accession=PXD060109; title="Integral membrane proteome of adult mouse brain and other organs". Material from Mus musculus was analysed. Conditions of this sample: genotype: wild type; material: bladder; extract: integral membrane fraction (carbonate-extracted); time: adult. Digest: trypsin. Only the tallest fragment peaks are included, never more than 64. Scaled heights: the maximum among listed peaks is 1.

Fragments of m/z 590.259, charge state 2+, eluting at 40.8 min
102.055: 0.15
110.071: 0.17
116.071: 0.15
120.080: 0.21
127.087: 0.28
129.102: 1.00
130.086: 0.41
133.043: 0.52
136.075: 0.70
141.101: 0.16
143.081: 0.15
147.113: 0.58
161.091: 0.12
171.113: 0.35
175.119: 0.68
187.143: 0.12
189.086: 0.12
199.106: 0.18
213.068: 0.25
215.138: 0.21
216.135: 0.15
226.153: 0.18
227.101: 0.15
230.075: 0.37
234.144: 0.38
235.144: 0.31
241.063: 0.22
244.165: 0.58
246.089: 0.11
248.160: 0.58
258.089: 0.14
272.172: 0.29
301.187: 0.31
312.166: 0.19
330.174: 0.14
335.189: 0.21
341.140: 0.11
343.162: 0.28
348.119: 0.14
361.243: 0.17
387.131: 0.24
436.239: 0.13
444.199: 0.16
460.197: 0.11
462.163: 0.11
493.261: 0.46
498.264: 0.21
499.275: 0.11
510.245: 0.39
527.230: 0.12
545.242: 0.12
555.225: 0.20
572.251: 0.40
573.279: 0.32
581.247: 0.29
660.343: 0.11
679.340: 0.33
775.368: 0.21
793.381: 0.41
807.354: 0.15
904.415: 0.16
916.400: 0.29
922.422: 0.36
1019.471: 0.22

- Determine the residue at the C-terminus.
  Lysine, K.

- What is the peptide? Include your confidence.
  - C[Carbamidomethyl]PENWGTTSK	99%

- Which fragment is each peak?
  y1 (147.11), y2 (234.14), y3 (335.19), y4 (436.24), y5 (493.26), y6 (679.34), y7 (793.38), y8 (922.42), y9 (1019.47), y9++ (510.25), b2 (258.09), b3 (387.13), y1-H2O (129.10), y1-NH3 (130.09), y2-H2O (216.14), y7-H2O (775.37), y8-H2O (904.42), a1 (133.04), precursor-H2O++ (581.25), imm E (102.06)

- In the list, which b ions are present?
  b2 and b3.